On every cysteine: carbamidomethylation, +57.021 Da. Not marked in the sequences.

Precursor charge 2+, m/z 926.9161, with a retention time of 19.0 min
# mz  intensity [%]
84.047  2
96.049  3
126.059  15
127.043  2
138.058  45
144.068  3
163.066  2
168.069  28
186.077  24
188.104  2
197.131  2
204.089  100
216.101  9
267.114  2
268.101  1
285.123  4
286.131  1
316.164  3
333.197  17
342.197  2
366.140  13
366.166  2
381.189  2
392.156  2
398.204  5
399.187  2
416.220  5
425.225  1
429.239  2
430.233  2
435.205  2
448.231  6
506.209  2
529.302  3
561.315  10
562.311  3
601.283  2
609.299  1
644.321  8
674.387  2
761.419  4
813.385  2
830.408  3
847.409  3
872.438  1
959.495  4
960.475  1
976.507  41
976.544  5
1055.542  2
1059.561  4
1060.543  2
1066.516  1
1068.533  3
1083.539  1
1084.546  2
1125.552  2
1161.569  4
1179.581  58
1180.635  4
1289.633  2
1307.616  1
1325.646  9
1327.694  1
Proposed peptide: N[Glycan:HexNAc2Hex2Fuc1]TSLIDWK, probability 0.90
Elemental formula: C78H125N13O38; Calculated monoisotopic mass: 1851.8248 Da; Precursor mass error: -3.9 ppm; Intensity explained: 63%; Bonds covered: 6 of 7; Measured neutral mass: 1851.818 Da; Residues the ladder does not order: N1-T2
What each peak is: 144.07: HexNAc fragment oxonium; 186.08: HexNAc-H2O oxonium; 188.10: a2; 204.09: HexNAc oxonium; 216.10: b2; 285.12: b3-H2O; 316.16: y2-NH3; 333.20: y2; 366.14: HexHexNAc oxonium; 398.20: b4-H2O; 399.19: b4-NH3; 416.22: b4; 429.24: internal SLID; 529.30: b5; 644.32: b6; 674.39: y5; 761.42: y6; 813.39: b7-NH3; 830.41: b7; 976.51: Y0; 1179.58: Y1; 1325.65: Y1+Fuc

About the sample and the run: Taxonomy: Schistosoma haematobium. The sample: run type: fraction series; strain: Egyptian strain; extract: OFFGEL fraction, trypsin digest; fraction: 7. The enzyme used for digestion was trypsin. Instrument | TripleTOF 5600.